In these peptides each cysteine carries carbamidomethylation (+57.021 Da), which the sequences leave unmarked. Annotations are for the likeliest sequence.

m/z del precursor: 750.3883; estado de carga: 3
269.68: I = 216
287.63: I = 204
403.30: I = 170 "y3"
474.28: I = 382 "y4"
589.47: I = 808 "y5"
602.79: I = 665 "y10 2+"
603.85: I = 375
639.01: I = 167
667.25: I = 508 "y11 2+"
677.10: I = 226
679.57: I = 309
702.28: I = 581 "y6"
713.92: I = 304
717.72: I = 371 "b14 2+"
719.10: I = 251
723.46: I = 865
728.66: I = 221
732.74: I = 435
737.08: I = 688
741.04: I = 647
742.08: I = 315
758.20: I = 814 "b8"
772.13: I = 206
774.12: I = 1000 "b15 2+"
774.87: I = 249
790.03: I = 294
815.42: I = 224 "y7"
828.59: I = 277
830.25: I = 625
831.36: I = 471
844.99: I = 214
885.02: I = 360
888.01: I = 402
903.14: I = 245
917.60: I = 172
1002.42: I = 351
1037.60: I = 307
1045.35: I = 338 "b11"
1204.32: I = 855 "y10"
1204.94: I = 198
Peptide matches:
* AGVNVFGIASEPYELLDADLR [probable]
Monoisotopic mass: 2248.1376 Da
Explained intensity: 41%
Bond coverage: 8 of 20
Taxon: Trichococcus patagoniensis
Observed mass: 2248.143 Da
Order not fixed by the main ion series: A1-I8, A9-S10, P12-E14, D19-R21

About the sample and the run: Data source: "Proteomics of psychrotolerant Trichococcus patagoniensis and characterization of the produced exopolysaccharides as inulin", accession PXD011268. Taxonomy: Trichococcus patagoniensis. Experimental condition: strain: DSM 18806T; material: cells; treatment: growth at 30 °C; extract: French press lysate, in-gel tryptic digest; fraction: gel slice c. The protease here was trypsin. Tandem mass spectra were obtained on LTQ Orbitrap by means of CID fragmentation. Fragment masses are of low resolution, good to about 0.5 m/z.